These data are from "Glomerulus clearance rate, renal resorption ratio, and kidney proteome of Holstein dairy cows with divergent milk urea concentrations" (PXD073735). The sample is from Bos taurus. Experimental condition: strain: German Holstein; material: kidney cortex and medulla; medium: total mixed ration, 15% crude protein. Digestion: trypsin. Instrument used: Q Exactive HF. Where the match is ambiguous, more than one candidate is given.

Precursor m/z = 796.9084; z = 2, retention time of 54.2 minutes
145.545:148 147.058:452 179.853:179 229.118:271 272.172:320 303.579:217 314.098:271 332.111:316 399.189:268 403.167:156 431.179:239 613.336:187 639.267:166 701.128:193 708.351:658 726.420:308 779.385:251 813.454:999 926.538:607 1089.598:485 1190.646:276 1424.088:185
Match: VEC[Propionamide]TYISINQVPR
Conf.: confident, 99%
Modifications: propionamide on C3
Chemical formula: C69H113N19O22S
Calculated monoisotopic mass: 1591.8028 Da
Intensity explained: 50%
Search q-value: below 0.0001
Protein: Secernin-1 (SCRN1, P83939)
Location: 52-64
Precursor neutral mass: 1591.802 Da
Assignments: 272.172 (y2) | 613.336 (y5) | 726.420 (y6) | 813.454 (y7) | 926.538 (y8) | 1089.598 (y9) | 1190.646 (y10) | 229.118 (b2) | 403.167 (b3)